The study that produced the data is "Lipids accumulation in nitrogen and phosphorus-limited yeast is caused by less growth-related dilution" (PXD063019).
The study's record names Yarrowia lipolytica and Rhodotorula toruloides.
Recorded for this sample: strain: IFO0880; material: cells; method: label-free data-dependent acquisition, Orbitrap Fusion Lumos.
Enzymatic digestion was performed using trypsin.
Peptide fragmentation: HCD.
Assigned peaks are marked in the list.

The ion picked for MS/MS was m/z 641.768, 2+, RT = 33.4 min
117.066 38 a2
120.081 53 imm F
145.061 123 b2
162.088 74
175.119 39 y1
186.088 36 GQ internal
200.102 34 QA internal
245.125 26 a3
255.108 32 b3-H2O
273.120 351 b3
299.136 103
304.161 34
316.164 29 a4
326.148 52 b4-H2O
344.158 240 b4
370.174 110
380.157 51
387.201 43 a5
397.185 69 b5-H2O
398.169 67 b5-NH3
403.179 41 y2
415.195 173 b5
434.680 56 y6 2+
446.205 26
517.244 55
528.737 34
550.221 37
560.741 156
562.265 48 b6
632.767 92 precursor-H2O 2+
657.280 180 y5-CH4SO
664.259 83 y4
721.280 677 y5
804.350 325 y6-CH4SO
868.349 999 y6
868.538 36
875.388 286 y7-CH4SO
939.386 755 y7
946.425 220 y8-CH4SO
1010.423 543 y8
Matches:
* SGQAAFGNM[Oxidation]C[Nethylmaleimide]R | confident
Modified residues: oxidation on M9 and N-ethylmaleimide on C10
Share of listed intensity explained: 89%
Bond coverage: 8 of 10
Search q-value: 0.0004